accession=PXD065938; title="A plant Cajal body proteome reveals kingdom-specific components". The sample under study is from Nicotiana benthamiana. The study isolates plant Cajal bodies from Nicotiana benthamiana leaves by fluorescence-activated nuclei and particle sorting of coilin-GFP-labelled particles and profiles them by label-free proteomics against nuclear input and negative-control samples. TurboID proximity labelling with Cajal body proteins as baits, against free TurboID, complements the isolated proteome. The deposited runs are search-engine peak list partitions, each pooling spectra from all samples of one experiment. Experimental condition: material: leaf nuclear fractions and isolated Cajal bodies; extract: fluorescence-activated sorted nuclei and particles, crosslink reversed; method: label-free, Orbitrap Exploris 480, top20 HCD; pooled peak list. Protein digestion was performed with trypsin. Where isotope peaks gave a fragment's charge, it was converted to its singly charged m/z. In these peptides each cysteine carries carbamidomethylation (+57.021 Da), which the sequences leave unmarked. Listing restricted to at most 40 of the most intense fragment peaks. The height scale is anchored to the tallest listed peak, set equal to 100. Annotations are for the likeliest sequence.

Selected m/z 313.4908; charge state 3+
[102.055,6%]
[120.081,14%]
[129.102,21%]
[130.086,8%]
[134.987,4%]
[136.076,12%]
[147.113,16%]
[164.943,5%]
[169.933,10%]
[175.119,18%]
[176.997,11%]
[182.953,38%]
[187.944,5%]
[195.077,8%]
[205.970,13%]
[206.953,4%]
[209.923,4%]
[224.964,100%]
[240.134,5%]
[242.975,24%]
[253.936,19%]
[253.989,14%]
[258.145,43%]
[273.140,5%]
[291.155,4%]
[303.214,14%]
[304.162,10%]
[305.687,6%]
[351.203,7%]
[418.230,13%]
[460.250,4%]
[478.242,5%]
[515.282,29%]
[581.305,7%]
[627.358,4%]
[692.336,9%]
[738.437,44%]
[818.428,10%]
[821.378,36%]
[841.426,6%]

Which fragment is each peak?
175.12 -> y1, 303.21 -> y2, 581.31 -> y4, 291.16 -> y4^2, 692.34 -> y5-H2O, 821.38 -> y6-H2O, 102.06 -> imm. E, 136.08 -> imm. Y

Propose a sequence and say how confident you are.
VEEYDKR (highly likely)

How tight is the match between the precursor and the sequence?
A theoretical m/z of 313.4908 puts the error at +0.1 ppm.

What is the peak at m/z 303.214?
m/z 303.214 corresponds to y2, i.e. the last 2 residues (KR), charge 1+.

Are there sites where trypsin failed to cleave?
After K6; 1 in total.

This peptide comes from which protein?
Serine/arginine-rich splicing factor SR30 isoform X1 (LOC104222106, A0A1U7W305, Nicotiana sylvestris), residues 181 to 187; it is shared, with other genes numbering 4.